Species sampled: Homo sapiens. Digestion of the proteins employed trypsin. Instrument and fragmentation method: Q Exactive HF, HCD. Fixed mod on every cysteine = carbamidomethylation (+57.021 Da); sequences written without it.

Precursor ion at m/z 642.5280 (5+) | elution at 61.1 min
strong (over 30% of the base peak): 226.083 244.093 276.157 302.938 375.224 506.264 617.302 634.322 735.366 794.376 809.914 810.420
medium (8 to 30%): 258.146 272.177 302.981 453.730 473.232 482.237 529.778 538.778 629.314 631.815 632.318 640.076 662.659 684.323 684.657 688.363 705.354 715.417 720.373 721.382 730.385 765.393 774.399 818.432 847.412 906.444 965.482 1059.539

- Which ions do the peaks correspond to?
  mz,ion
276.157,y2
375.224,y3
506.264,y4
634.322,y5
735.366,y6
906.444,y8
244.093,b2
482.237,b8++
538.778,b9++
631.815,b10++
688.363,b11++
774.399,b13++
809.914,b14++
1059.539,b18++
730.385,b19+++
258.146,y2-H2O
617.302,y5-NH3
965.482,y18-NH3++
226.083,b2-H2O
473.232,b8-H2O++
529.778,b9-H2O++
765.393,b13-H2O++
632.318,b10++ isotope
810.420,b14++ isotope

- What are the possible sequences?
  ENIPTDRHIWITAAKLEEANGNTQMVEK (99%)

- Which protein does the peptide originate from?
  Pre-mRNA-processing factor 6 (PRPF6, O94906), residues 458 to 485.

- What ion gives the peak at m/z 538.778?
  m/z 538.778 is labelled b9++, which refers to the first 9 residues (ENIPTDRHI), charge 2+.